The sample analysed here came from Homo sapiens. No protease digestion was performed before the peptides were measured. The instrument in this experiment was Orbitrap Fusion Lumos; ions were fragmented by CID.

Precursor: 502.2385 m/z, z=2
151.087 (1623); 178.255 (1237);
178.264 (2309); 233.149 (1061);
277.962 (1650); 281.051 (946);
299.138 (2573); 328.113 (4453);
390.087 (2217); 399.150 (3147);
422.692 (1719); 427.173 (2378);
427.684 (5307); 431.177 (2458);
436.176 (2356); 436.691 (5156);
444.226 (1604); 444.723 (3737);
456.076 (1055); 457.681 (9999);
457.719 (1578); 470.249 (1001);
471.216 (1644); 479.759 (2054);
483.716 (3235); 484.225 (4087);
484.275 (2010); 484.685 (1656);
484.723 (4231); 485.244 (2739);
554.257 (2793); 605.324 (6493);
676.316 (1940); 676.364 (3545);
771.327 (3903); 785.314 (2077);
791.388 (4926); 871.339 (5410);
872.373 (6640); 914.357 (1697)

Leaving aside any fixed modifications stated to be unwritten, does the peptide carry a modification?
No, none.

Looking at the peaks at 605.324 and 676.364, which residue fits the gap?
The gap equals 71.040 and corresponds to alanine (A), which has a residue mass of 71.037.

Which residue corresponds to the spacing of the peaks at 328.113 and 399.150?
Gap of 71.037 observed, consistent with residue mass 71.037 for alanine (A).

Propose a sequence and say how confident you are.
DPDADRTTL - 0.99

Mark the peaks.
872.37: b8; 605.32: y5; 427.68: b8-18^2; 436.69: b8^2; 791.39: y7; 328.11: b3; 771.33: b7; 444.72: y8^2; 676.36: y6; 399.15: b4; 233.15: y2

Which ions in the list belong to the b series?
b3, b4, b7 and b8.

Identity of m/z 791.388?
The peak at m/z 791.388 is y7: the last 7 residues (DADRTTL), charge 1+.

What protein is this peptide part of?
EH domain-binding protein 1 (EHBP1, Q8NDI1), residues 788 to 796.

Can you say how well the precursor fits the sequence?
The calculated m/z comes out at 502.2382, for an error of +0.6 ppm.